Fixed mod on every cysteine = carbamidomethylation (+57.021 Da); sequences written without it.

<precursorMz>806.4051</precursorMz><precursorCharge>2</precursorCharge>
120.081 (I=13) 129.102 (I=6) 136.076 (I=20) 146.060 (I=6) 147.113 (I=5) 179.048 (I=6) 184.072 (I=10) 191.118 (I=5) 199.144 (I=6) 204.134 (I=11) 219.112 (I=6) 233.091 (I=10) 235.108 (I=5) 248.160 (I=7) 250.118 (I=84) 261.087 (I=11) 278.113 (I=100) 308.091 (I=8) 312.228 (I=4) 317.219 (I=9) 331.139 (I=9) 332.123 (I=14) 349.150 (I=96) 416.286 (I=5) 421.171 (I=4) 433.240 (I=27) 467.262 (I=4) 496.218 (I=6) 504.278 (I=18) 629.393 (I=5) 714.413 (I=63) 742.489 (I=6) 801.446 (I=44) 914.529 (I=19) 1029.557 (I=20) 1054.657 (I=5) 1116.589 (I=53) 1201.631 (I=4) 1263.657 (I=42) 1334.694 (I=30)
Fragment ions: 278.113 = b2, 349.150 = b3, 250.118 = a2, 714.413 = y7, 1116.589 = y11, 801.446 = y8, 1263.657 = y12, 1334.694 = y13, 433.240 = y4, 1029.557 = y10, 136.076 = immonium Y, 914.529 = y9, 504.278 = y5, 332.123 = b3-NH3, 120.081 = immonium F, 261.087 = b2-NH3, 331.139 = b3-H2O, 248.160 = y2, 496.218 = b4, 129.102 = y1-H2O, 219.112 = AF internal, 147.113 = y1, 235.108 = YA internal, 191.118 = AF-CO internal, 421.171 = AFSD internal, 467.262 = PLAGQ internal
Rank 1: NYAFSDISPLAGQTK
Confidence in the match: about even
Not ruled out: NYAFSDLSPLAGQTK (about even)
The I/L forms fit the peaks equally well.
Precursor neutral mass: 1610.796 Da

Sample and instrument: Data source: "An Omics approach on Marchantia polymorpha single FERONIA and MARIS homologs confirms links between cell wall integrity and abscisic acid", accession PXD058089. Taxon: Marchantia polymorpha. Recorded for this sample: run type: fraction series; material: thallus with rhizoids; pooled conditions: Tak-1, Tak-2, Mpfer-1, Mpmri-1; extract: strong cation exchange fractionation; fraction: SCX fraction 5. Proteins were cut into peptides with trypsin. Instrument: Q Exactive Plus; fragmentation: HCD.